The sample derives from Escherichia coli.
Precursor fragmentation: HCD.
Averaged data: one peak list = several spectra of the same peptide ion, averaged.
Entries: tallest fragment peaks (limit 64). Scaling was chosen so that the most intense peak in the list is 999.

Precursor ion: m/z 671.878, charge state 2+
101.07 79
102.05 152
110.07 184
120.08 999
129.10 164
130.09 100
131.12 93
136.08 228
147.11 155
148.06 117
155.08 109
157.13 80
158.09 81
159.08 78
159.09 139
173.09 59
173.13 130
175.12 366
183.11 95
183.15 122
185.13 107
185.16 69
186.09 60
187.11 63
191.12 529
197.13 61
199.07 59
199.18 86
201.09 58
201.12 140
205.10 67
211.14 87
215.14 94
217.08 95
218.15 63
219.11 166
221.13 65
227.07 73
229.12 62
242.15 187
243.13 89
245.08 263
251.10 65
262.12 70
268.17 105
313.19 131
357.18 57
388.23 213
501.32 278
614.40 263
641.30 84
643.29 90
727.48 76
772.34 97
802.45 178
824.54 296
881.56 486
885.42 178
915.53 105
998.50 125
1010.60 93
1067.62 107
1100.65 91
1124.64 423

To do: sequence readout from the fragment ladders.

Converting the precursor at m/z 671.878 (2+) to neutral mass gives 1341.741 Da.

y fragments, read from the C-terminus, starting with one water and one proton (19.018):
y1 175.12: +156.10 = R
y(n) 388.23: +213.11 = perhaps G + R, or N + V (order unknown)
y(n) 501.32: +113.09 = L/I
y(n) 614.40: +113.08 = L/I
y(n) 727.48: +113.08 = L/I
y(n) 824.54: +97.06 = P
y(n) 881.56: +57.02 = G
y(n) 1010.60: +129.04 = E
y(n) 1067.62: +57.02 = G
y(n) 1124.64: +57.02 = G
Remaining mass between the last y ion and MH+: 218.11 = perhaps A + F (order unknown)

Result: [218.11 Da]GGEGPLLL[213.11 Da]R, incomplete where a mass is shown. L is written for L/I.

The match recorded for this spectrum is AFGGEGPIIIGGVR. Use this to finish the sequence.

Gap 218.11 -> AF (218.106)
Gap 213.11 -> GGV (213.111)
Its calculated mass is 1341.740 Da, and the precursor gives 1341.741.

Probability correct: 0.99
Ions assigned:
imm. E: 102.05
imm. F: 120.08
internal GP: 155.08
y1-NH3: 158.09
y1: 175.12
internal PI-CO: 183.15
a2: 191.12
internal FG: 205.10
internal PI: 211.14
b2: 219.11
internal FGG: 262.12
internal GPI: 268.17
y4: 388.23
y5: 501.32
y6: 614.40
y7: 727.48
y8: 824.54
y9: 881.56
y10: 1010.60
y11: 1067.62
y12: 1124.64